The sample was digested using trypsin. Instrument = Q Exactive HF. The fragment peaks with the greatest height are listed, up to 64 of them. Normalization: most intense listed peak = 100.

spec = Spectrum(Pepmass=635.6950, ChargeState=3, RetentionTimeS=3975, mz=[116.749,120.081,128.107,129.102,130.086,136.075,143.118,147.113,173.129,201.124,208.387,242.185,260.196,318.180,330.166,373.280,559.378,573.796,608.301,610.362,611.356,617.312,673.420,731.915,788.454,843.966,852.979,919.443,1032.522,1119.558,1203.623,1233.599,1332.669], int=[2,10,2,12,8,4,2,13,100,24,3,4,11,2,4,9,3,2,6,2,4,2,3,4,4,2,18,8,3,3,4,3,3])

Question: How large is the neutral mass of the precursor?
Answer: Mass (neutral) 1904.063 Da, computed as (m/z − 1.00728) × 3.

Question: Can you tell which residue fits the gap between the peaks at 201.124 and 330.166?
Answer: Taking the difference yields 129.042, in agreement with glutamate (E), residue mass 129.043.

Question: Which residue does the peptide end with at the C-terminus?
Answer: Lysine, symbol K.

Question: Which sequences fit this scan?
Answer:
1. SLELYRELDLNSVLLK, probability 99%

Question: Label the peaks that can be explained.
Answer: 173.129 -> a2 | 201.124 -> b2 | 852.979 -> y14 2+ | 147.113 -> y1 | 129.102 -> y1-H2O | 260.196 -> y2 | 373.280 -> y3 | 130.086 -> y1-NH3 | 731.915 -> y12 2+ | 330.166 -> b3 | 136.075 -> immonium Y | 788.454 -> y13 2+ | 242.185 -> y2-H2O | 673.420 -> y6 | 559.378 -> y5 | 1119.558 -> b9 | 843.966 -> y14-H2O 2+

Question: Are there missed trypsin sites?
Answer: After R6; 1 in total.